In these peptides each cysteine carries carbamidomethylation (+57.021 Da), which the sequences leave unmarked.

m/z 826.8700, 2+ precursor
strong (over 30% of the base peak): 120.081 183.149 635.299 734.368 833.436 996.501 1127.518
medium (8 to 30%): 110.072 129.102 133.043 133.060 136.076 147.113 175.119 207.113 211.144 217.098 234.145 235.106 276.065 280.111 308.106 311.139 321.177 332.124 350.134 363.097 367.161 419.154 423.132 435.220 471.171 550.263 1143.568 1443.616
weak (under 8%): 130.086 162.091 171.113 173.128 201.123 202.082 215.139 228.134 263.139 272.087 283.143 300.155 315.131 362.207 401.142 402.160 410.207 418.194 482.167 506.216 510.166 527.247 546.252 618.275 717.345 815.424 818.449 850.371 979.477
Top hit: FSDCFYVVAENSSK
Confidence in the match: firm, 99%
Runners-up: none
Elemental formula: C73H105N17O25S
Monoisotopic mass: 1651.7188 Da
Mass error: +4.0 ppm
Intensity explained: 73%
Precursor neutral mass: 1651.725 Da
Residues the ladder does not order: F1-S2, A9-E10
Fragment matches: 120.081 (imm(F)), 129.102 (y1-H2O), 130.086 (y1-NH3), 133.043 (imm(C(cam))), 136.076 (imm(Y)), 147.113 (y1), 171.113 (int VA), 202.082 (int NS), 207.113 (a2), 217.098 (b2-H2O), 234.145 (y2), 235.106 (b2), 263.139 (int YV), 276.065 (int DC), 280.111 (int CF-CO), 283.143 (int FY-CO), 300.155 (int VAE), 308.106 (int CF), 311.139 (int FY), 315.131 (int AEN), 321.177 (y3), 332.124 (b3-H2O), 350.134 (b3), 362.207 (int YVV), 363.097 (int SDC), 402.160 (int AENS), 410.207 (int FYV), 418.194 (y4-NH3), 423.132 (int DCF), 435.220 (y4), 471.171 (int CFY), 482.167 (a4), 510.166 (b4), 546.252 (y5-H2O), 618.275 (y6-NH3), 635.299 (y6), 717.345 (y7-NH3), 734.368 (y7), 815.424 (y8-H2O), 833.436 (y8), 979.477 (y9-NH3), 996.501 (y9), 1143.568 (y10)

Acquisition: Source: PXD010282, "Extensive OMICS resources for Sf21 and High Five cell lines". Species in the dataset: Spodoptera frugiperda and Trichoplusia ni. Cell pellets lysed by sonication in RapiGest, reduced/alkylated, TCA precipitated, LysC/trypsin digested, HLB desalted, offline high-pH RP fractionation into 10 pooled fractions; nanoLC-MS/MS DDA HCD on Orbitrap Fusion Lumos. Sample conditions: strain: Sf21; material: cells; extract: tryptic peptides, high pH reversed-phase prefractionated; method: MaxQuant Andromeda peak list, HCD FTMS. Protease: trypsin. Processing: isotope clusters collapsed and converted to charge 1; other peaks left as measured.